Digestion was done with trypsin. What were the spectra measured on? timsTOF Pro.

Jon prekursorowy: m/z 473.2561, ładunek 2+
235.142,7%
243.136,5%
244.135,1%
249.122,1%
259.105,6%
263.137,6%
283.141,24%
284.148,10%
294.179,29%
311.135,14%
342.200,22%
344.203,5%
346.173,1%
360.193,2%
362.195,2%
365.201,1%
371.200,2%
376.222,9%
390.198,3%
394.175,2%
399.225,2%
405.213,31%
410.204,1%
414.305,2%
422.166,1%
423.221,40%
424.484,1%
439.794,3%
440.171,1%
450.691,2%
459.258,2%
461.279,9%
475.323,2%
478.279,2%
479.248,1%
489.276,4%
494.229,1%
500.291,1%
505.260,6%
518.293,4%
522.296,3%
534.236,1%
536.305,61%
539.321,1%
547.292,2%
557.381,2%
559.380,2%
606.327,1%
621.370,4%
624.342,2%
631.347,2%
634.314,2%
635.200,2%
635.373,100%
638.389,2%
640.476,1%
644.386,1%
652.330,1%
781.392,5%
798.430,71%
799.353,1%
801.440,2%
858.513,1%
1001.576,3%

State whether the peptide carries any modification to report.
No, none to report.

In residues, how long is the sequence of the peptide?
Its length is 7 residues.

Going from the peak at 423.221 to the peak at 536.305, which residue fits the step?
For a gap of 113.084, the match is leucine or isoleucine (L/I), with residue mass 113.084.

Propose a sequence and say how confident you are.
FYVIEFK 0.99

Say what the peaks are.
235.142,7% int(YV-CO)
243.136,5% ?
244.135,1% ?
249.122,1% ?
259.105,6% ?
263.137,6% int(YV)
283.141,24% a2
284.148,10% ?
294.179,29% y2
311.135,14% b2
342.200,22% int(VIE)
344.203,5% ?
346.173,1% ?
360.193,2% ?
362.195,2% ?
365.201,1% ?
371.200,2% ?
376.222,9% int(YVI)
390.198,3% int(IEF)
394.175,2% ?
399.225,2% ?
405.213,31% y3-H2O
410.204,1% b3
414.305,2% ?
422.166,1% ?
423.221,40% y3
424.484,1% ?
439.794,3% ?
440.171,1% ?
450.691,2% ?
459.258,2% ?
461.279,9% ?
475.323,2% ?
478.279,2% ?
479.248,1% ?
489.276,4% ?
494.229,1% ?
500.291,1% ?
505.260,6% int(YVIE)
518.293,4% y4-H2O
522.296,3% ?
534.236,1% ?
536.305,61% y4
539.321,1% ?
547.292,2% ?
557.381,2% ?
559.380,2% ?
606.327,1% ?
621.370,4% ?
624.342,2% ?
631.347,2% ?
634.314,2% b5-H2O
635.200,2% ?
635.373,100% y5
638.389,2% ?
640.476,1% ?
644.386,1% ?
652.330,1% b5
781.392,5% b6-H2O
798.430,71% y6
799.353,1% ?
801.440,2% ?
858.513,1% ?
1001.576,3% ?

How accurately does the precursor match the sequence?
Since the calculated m/z is 473.2577, the error works out to -3.3 ppm.